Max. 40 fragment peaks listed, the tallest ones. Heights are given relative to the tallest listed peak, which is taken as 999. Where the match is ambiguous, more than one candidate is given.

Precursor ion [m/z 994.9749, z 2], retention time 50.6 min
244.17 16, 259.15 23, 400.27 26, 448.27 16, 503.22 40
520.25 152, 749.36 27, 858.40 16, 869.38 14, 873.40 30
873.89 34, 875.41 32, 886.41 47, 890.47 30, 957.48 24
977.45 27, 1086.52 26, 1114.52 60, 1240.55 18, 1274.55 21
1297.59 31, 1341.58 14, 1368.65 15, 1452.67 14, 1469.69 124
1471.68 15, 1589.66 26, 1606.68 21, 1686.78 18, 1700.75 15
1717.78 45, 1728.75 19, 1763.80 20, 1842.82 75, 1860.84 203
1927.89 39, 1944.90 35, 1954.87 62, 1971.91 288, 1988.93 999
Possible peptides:
#1 RFTDTAGHVEC(cam)WERPK 99%
Mods: carbamidomethylation on C11
Theoretical neutral mass: 1987.9323 Da
Precursor mass error: +1.5 ppm
Matched intensity: 66%
Backbone bonds with an ion: 10 of 15
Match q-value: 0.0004
Measured neutral mass: 1987.935 Da
Peptide ends: one end was not made by the enzyme
Stretches of unproven order: R1-D4, V9-E10, W12-E13
Fragment annotation: 244.17 y2, 400.27 y3, 503.22 b4-NH3, 520.25 b4, 749.36 b7, 858.40 y6-NH3, 869.38 b8-NH3, 873.40 b14++, 875.41 y6, 886.41 b8, 1086.52 a10, 1114.52 b10, 1274.55 b11, 1297.59 y10, 1368.65 y11, 1452.67 y12-NH3, 1469.69 y12, 1589.66 b13, 1728.75 b14-NH3, 1842.82 b15, 1988.93 precursor

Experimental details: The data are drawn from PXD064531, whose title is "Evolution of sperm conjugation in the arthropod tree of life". Recorded for this sample: organism: Cuerna striata; material: spermatostyles (pooled from several males); extract: SDS-PAGE gel slice, in-gel tryptic digest; fraction: gel slice 3. The peptides come from proteins digested with trypsin. Instrument for these spectra: Orbitrap Fusion Lumos.